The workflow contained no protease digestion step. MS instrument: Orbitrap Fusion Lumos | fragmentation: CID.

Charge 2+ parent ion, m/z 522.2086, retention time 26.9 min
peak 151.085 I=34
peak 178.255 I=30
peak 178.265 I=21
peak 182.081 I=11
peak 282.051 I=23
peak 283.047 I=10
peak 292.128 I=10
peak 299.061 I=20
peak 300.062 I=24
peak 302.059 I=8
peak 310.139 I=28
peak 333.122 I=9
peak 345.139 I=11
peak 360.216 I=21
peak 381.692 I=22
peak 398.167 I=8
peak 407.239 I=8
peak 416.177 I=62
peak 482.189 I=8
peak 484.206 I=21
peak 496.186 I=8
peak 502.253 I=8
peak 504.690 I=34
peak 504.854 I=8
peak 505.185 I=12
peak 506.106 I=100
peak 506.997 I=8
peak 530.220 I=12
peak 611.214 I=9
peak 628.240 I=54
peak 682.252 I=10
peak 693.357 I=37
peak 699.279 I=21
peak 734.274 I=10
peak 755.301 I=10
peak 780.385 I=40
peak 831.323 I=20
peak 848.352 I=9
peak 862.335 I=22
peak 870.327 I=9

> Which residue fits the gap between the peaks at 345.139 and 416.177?
The gap is 71.038, which matches alanine (A), residue mass 71.037.

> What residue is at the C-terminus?
That is tyrosine (Y).

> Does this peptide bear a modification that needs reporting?
Yes. Mods: oxidation on M8.

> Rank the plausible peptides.
ASDAANGM[Oxidation]QY
Confidence in the match: 0.99
Close rivals: nothing close

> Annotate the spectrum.
y(1) = 182.081, y(2)-18 = 292.128, y(2) = 310.139, int. GM[Oxidation]Q = 333.122, b(4) = 345.139, b(5)-18 = 398.167, b(5) = 416.177, y(4)-18 = 496.186, b(6) = 530.220, y(5)-17 = 611.214, y(5) = 628.240, y(6)-17 = 682.252, y(6) = 699.279, b(8) = 734.274, b(9) = 862.335